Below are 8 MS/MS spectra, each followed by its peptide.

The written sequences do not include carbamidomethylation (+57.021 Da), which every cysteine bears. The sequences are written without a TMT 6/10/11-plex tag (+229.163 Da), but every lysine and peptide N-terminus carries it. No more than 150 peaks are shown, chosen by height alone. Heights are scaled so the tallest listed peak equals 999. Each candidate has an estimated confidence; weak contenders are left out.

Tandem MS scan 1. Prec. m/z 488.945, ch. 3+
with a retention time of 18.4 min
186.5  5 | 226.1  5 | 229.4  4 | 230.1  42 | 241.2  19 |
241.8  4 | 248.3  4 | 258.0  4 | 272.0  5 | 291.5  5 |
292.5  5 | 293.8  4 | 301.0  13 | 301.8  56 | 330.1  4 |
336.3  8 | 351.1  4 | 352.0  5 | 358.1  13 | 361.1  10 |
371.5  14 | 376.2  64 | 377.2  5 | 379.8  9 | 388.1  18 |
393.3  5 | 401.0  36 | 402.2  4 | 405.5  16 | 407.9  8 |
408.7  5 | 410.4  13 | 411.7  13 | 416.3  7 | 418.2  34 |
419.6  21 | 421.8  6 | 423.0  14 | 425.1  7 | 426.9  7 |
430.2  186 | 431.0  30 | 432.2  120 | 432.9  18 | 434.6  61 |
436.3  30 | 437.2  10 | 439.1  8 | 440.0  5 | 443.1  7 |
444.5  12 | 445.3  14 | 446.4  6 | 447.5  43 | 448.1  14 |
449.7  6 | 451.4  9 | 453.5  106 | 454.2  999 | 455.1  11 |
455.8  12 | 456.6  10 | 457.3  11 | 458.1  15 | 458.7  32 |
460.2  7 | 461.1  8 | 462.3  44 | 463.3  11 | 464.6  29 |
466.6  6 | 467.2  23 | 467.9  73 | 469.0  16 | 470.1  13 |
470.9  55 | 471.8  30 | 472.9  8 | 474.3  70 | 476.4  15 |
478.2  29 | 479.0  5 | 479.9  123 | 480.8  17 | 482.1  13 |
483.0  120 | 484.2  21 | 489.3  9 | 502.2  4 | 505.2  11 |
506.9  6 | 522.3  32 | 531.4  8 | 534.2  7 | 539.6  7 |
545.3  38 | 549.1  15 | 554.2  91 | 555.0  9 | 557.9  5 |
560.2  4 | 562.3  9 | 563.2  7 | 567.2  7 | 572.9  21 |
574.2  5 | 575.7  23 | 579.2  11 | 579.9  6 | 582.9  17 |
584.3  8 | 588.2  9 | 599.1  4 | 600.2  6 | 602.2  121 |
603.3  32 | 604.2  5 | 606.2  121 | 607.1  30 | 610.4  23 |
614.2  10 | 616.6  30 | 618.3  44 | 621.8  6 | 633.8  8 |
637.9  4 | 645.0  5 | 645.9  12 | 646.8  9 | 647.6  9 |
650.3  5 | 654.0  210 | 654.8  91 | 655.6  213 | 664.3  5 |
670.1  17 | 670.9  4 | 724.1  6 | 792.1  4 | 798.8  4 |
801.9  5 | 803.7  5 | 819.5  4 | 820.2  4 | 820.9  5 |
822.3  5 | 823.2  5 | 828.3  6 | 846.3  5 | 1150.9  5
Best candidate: ASW(+31.99)TRPEK
Certainty: 90%
Identified fragments: {"430.2": "y5^2", "602.2": "y3", "606.2": "b3", "483.0": "prec-H2O^3", "432.2": "b5^2", "376.2": "y1", "301.8": "y3^2", "545.3": "b7^2", "603.3": "y3 isotope", "607.1": "b3 isotope", "377.2": "y1 isotope"}

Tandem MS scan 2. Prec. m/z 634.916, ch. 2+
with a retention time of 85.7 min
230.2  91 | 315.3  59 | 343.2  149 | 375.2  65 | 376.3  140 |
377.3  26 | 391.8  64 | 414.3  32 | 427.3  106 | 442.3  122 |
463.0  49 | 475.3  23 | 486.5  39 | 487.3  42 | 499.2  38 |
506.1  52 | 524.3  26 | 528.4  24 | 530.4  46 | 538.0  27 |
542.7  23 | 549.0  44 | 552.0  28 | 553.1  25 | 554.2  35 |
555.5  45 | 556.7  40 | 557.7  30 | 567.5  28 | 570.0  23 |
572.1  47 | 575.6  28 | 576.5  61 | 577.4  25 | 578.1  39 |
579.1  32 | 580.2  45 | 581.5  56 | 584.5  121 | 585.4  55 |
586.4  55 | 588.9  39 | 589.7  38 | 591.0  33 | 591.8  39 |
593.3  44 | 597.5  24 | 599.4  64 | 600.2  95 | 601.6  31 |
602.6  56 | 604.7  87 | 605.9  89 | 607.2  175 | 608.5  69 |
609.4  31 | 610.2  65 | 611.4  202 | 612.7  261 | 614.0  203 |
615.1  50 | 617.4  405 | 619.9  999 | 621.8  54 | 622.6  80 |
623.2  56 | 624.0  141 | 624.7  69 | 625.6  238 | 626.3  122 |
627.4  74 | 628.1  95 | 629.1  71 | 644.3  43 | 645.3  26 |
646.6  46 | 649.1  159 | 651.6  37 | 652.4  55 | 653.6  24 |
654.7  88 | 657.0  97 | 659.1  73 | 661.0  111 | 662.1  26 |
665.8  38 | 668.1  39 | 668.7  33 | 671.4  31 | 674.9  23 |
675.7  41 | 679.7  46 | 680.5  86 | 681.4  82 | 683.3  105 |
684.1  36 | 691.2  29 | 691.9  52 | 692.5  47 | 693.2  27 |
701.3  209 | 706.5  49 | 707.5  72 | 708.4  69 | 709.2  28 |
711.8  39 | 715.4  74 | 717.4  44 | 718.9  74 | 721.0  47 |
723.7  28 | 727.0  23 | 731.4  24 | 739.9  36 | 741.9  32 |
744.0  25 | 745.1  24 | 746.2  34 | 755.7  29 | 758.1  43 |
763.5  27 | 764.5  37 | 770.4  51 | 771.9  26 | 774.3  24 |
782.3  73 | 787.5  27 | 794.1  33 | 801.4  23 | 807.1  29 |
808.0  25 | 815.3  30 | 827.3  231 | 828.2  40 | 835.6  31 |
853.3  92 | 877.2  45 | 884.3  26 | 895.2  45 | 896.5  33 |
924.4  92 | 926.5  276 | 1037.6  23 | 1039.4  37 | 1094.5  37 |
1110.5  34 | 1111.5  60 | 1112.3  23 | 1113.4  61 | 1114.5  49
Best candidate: LVGLAVAALGR
Certainty: 99%
Identified fragments: {"926.5": "y10", "625.6": "prec-H2O^2", "827.3": "y9", "343.2": "b1", "442.3": "b2", "683.3": "b5", "657.0": "y7", "924.4": "b8", "853.3": "b7", "770.4": "y8", "828.2": "y9 isotope", "499.2": "b3", "1094.5": "b10", "684.1": "b5 isotope", "1037.6": "b9"}

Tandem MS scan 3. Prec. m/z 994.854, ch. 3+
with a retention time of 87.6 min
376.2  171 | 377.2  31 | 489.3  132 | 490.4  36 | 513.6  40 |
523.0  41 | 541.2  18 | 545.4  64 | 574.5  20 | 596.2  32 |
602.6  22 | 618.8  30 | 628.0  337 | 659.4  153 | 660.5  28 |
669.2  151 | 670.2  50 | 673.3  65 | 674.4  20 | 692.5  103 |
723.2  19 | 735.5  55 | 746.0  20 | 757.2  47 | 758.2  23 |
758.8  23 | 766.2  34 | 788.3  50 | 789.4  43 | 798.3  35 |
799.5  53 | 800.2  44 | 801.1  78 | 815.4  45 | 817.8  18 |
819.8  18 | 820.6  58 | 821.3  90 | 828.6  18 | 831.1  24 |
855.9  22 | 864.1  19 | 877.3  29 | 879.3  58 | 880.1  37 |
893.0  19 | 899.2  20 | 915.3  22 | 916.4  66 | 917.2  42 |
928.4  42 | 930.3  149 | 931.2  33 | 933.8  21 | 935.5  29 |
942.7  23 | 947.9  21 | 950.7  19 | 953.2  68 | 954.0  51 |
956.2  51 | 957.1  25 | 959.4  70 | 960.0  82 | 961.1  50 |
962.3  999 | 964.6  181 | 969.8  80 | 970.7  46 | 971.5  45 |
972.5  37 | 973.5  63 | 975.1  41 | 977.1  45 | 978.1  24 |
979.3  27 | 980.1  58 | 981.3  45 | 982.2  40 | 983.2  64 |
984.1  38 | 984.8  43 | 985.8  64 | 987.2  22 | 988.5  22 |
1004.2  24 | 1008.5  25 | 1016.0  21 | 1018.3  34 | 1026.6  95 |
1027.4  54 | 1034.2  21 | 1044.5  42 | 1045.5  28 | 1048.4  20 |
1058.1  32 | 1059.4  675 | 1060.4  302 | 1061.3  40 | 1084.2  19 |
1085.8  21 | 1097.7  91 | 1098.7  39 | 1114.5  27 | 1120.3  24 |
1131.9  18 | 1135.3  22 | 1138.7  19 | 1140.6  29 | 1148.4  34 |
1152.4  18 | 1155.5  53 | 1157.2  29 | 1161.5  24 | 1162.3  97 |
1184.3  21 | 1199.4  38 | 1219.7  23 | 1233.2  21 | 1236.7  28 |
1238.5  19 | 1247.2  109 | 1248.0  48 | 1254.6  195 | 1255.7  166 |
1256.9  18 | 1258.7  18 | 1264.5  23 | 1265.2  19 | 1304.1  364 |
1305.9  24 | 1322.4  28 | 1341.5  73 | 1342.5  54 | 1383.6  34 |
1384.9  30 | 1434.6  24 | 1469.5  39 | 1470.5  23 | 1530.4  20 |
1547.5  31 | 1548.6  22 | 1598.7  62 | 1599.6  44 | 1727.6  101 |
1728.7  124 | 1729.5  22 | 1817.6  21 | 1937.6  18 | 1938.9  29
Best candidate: DTVQQEEPGQQEEPIQQEGLIK picked at isotope +1
Certainty: 95%
Identified fragments: {"962.3": "y15^2", "1059.4": "b7", "1304.1": "b21^2", "628.0": "y9^2", "1060.4": "b7 isotope", "1254.6": "y9", "376.2": "y1", "1255.7": "y9 isotope", "659.4": "y4", "930.3": "b6", "489.3": "y2", "1728.7": "b13 isotope", "1247.2": "b20^2", "692.5": "y10^2", "1727.6": "b13", "1162.3": "b18^2", "1026.6": "y16^2 or y7-H2O", "1097.7": "b17^2", "821.3": "y12^2", "969.8": "b15^2", "1341.5": "b10", "916.4": "y6", "673.3": "b4", "1598.7": "b12", "1342.5": "b10 isotope", "788.3": "y5", "1599.6": "b12 isotope", "1044.5": "y7", "917.2": "y6 isotope", "1469.5": "b11", "490.4": "y2 isotope", "931.2": "b6 isotope", "377.2": "y1 isotope", "1045.5": "y7 isotope", "660.5": "y4 isotope", "1470.5": "b11 isotope", "674.4": "b4 isotope"}

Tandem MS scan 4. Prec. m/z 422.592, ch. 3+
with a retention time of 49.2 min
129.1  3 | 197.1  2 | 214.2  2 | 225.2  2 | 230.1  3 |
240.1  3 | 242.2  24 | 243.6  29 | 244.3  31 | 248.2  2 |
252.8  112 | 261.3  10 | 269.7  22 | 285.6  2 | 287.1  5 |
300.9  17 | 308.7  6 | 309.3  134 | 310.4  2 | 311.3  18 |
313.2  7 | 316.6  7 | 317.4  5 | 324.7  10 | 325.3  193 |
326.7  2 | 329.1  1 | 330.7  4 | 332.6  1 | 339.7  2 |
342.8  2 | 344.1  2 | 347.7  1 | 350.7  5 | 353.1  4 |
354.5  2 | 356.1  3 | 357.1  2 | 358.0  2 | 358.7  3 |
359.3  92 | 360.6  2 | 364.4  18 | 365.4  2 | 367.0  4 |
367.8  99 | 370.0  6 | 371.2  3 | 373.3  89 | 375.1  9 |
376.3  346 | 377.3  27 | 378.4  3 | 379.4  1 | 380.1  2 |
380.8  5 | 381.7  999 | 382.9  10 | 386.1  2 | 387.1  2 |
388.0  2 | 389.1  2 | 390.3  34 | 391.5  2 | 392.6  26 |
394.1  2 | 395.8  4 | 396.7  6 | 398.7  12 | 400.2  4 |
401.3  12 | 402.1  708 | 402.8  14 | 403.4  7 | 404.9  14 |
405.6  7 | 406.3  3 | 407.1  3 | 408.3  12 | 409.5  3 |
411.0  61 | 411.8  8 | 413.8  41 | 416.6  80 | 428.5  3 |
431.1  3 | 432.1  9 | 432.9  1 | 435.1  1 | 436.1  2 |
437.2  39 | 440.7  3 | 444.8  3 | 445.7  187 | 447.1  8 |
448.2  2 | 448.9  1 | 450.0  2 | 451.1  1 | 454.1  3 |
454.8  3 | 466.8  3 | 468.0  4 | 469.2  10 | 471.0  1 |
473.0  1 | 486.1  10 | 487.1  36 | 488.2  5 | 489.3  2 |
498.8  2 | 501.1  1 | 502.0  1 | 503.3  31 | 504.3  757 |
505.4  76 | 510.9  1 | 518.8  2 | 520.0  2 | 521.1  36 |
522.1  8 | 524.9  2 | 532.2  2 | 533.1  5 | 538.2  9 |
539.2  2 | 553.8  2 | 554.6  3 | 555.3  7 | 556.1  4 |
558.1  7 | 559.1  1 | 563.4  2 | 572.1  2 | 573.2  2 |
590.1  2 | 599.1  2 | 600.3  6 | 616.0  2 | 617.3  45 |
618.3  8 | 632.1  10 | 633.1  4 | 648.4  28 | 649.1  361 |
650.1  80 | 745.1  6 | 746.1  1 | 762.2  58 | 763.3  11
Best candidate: YGAQLQK
Certainty: 99%
Identified fragments: {"381.7": "b5^2", "504.3": "y2", "649.1": "b4", "376.3": "y1", "325.3": "b4^2", "445.7": "b6^2", "309.3": "y3^2", "252.8": "y2^2", "373.3": "y4^2", "416.6": "prec-H2O^3", "650.1": "b4 isotope", "505.4": "y2 isotope", "762.2": "b5", "617.3": "y3", "521.1": "b3", "487.1": "y2-NH3", "377.3": "y1 isotope", "763.3": "b5 isotope", "618.3": "y3 isotope", "522.1": "b3 isotope", "488.2": "y2-NH3 isotope"}

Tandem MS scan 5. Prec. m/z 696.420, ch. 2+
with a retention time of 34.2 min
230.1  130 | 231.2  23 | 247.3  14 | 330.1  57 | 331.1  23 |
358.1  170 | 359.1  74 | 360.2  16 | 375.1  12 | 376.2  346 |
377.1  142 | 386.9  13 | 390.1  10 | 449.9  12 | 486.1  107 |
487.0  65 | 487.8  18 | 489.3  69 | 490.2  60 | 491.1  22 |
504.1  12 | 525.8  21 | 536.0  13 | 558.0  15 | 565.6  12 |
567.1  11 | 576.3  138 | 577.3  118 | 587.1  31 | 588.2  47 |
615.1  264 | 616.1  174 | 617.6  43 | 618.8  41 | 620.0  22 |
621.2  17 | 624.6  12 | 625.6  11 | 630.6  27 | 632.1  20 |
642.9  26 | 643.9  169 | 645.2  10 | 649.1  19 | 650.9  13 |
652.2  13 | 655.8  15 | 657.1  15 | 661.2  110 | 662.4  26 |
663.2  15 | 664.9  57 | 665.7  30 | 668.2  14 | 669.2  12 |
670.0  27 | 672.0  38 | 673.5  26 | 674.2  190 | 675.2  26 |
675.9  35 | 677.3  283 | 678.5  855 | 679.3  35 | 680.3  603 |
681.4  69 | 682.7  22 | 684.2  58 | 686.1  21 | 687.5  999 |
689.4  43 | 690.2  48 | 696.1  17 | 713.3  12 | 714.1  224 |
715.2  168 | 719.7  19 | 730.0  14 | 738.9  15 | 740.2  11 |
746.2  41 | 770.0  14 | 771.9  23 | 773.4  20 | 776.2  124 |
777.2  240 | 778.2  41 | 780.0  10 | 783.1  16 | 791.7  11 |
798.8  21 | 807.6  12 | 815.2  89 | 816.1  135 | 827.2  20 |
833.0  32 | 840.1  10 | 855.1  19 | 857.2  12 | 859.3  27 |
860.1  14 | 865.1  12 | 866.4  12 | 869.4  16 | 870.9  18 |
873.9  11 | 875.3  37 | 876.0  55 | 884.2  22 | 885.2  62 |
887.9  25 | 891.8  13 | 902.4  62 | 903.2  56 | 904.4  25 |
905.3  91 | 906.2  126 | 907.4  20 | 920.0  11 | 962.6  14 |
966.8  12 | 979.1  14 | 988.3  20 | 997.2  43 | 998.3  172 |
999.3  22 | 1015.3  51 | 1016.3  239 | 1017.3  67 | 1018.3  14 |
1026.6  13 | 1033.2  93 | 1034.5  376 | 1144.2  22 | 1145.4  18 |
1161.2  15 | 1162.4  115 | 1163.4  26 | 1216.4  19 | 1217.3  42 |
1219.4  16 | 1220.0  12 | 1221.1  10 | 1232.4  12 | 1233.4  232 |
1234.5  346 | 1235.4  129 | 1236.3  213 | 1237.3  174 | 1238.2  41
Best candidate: QQEVTSIK picked at isotope +1
Certainty: 99%
Identified fragments: {"376.2": "y1", "677.3": "y4", "615.1": "b3", "358.1": "b1", "576.3": "y3", "486.1": "b2", "905.3": "y6", "815.2": "b5", "489.3": "y2", "902.4": "b6", "330.1": "a1"}

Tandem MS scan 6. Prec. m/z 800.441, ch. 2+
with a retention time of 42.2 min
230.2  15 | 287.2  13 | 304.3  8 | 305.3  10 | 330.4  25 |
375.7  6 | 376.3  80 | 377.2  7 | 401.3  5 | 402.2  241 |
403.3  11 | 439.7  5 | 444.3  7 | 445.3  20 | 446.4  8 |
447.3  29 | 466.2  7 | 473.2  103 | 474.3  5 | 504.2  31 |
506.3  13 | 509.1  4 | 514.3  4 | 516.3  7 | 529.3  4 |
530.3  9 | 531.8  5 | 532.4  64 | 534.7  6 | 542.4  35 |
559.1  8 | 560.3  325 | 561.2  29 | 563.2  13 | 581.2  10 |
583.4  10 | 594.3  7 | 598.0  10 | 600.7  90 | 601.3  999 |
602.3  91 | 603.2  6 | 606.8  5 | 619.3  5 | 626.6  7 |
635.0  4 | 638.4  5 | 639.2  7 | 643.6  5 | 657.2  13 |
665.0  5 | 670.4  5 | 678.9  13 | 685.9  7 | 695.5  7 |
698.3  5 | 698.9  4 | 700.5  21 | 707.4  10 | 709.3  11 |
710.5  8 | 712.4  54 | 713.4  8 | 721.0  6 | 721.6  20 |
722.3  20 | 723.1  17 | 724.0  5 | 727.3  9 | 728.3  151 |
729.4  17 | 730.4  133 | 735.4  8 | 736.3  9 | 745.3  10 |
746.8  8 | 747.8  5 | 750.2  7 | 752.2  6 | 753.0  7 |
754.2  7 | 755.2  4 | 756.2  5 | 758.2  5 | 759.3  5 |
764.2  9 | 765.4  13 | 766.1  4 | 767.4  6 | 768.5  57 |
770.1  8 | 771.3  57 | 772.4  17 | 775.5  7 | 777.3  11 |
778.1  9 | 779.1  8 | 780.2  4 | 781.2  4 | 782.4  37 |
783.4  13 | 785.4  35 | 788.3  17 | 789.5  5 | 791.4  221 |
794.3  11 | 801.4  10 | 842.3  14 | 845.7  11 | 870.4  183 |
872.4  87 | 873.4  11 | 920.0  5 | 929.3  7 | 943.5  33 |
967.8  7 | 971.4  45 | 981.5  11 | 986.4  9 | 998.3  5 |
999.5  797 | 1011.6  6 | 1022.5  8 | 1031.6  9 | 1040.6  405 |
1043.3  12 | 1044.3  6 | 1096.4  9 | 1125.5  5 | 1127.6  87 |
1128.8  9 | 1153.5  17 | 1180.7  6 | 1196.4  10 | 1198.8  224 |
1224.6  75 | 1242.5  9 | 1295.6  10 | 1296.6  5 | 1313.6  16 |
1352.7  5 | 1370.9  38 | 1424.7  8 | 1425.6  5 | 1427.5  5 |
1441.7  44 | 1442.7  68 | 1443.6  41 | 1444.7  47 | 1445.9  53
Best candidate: GDASPAAAEPGAK
Certainty: 99%
Identified fragments: {"601.3": "y4", "999.5": "b9", "1040.6": "y9", "560.3": "b4", "402.2": "b2", "1198.8": "y11", "791.4": "prec-H2O^2", "870.4": "b8", "728.3": "b6", "730.4": "y5", "473.2": "b3", "602.3": "y4 isotope", "1127.6": "y10", "872.4": "y7", "376.3": "y1", "1224.6": "b12", "532.4": "a4", "771.3": "a7", "712.4": "y5-H2O", "542.4": "b4-H2O", "943.5": "y8", "504.2": "y3", "561.2": "b4 isotope", "447.3": "y2", "445.3": "a3", "729.4": "b6 isotope", "403.3": "b2 isotope", "873.4": "y7 isotope", "377.2": "y1 isotope", "474.3": "b3 isotope"}

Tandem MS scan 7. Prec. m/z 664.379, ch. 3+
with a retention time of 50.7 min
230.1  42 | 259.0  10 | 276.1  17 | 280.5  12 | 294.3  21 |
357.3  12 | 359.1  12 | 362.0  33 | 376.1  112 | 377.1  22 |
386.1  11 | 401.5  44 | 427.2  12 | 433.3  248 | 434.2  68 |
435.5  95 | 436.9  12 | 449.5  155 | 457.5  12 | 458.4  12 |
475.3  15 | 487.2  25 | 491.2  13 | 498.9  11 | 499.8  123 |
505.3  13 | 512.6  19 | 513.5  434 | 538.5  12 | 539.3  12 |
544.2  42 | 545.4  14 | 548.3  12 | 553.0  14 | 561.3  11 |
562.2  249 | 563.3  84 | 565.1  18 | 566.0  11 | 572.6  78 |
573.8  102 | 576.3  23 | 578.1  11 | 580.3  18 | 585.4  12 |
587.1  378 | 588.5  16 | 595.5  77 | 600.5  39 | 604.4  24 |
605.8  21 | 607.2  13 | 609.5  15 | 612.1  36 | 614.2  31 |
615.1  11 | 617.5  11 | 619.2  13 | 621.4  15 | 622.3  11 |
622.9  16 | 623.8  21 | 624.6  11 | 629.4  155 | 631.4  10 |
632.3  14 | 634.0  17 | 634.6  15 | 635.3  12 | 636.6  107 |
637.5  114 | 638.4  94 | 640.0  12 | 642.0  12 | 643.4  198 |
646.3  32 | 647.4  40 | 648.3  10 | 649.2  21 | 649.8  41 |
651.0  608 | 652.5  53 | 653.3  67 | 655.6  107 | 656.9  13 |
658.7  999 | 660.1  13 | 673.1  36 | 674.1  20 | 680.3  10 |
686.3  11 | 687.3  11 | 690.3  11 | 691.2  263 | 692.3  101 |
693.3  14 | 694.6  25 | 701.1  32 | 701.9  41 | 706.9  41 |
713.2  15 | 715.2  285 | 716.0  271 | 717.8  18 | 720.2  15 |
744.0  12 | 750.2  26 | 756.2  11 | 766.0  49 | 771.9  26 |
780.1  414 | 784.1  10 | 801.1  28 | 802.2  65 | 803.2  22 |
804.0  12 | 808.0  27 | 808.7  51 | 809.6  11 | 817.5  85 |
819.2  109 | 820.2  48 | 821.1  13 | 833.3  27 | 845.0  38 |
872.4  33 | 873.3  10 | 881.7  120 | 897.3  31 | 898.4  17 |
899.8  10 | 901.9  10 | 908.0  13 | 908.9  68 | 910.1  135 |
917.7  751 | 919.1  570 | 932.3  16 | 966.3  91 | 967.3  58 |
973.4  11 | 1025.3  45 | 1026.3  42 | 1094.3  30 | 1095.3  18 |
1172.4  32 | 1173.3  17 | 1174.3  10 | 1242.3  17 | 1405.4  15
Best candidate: KYFQFQEEGK
Certainty: 99%
Identified fragments: {"651.0": "b6^2", "513.5": "b4^2", "780.1": "b8^2", "587.1": "b5^2 or b1", "715.2": "b7^2", "691.2": "y4", "562.2": "y3", "433.3": "y2", "449.5": "b3^2", "376.1": "y1", "819.2": "y5", "692.3": "y4 isotope", "966.3": "y6", "563.3": "y3 isotope", "434.2": "y2 isotope", "967.3": "y6 isotope", "820.2": "y5 isotope", "544.2": "y3-H2O", "673.1": "y4-H2O", "1172.4": "b5", "897.3": "b3", "1094.3": "y7", "750.2": "b2", "377.1": "y1 isotope", "674.1": "y4-H2O isotope", "1095.3": "y7 isotope", "1173.3": "b5 isotope", "898.4": "b3 isotope"}

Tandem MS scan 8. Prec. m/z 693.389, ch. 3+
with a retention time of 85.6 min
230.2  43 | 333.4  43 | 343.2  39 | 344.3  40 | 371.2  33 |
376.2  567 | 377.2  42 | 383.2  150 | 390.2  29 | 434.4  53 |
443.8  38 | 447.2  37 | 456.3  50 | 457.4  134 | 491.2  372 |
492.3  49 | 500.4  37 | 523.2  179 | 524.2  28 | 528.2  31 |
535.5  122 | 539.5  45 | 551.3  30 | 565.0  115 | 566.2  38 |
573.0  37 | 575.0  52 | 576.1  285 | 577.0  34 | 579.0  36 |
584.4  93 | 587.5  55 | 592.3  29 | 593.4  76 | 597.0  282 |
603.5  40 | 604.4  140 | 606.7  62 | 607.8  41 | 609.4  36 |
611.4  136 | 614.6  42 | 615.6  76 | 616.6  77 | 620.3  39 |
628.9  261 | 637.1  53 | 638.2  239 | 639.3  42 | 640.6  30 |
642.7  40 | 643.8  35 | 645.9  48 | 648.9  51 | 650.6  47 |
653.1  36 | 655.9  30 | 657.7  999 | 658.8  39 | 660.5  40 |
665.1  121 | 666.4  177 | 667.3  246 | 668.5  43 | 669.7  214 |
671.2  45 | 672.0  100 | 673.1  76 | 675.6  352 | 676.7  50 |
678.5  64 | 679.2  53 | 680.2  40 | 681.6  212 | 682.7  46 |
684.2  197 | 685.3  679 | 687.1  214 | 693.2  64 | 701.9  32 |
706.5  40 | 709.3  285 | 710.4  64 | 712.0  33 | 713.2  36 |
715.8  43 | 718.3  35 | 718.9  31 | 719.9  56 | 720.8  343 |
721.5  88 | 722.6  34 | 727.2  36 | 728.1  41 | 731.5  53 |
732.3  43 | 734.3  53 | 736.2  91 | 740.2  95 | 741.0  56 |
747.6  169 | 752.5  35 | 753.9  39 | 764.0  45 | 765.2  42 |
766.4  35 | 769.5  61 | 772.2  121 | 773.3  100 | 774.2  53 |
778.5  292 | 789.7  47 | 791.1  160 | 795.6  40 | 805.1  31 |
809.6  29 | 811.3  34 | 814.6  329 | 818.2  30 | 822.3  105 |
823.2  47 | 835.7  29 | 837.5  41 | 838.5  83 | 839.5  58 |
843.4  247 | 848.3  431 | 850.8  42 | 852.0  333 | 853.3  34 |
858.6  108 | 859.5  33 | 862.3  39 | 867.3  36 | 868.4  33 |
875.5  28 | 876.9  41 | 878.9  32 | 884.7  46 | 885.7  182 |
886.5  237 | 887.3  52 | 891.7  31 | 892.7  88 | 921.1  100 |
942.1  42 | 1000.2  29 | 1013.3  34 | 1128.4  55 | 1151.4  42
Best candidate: TEVDVINQQLADFK
Certainty: 90%
Identified fragments: {"685.3": "b10^2", "376.2": "y1", "720.8": "b11^2", "852.0": "b13^2", "778.5": "b12^2", "709.3": "y4", "597.0": "y8^2", "628.9": "b9^2", "638.2": "y3", "886.5": "b6", "523.2": "y2", "565.0": "b8^2", "822.3": "y5", "710.4": "y4 isotope", "887.3": "b6 isotope", "823.2": "y5 isotope", "377.2": "y1 isotope", "639.3": "y3 isotope", "524.2": "y2 isotope"}

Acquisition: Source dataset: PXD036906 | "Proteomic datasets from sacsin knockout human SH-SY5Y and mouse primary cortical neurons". Organism: Mus musculus. The enzyme used for digestion was trypsin. Ions fragmented via CID. Low-resolution MS/MS; allow 0.5 m/z on fragment masses.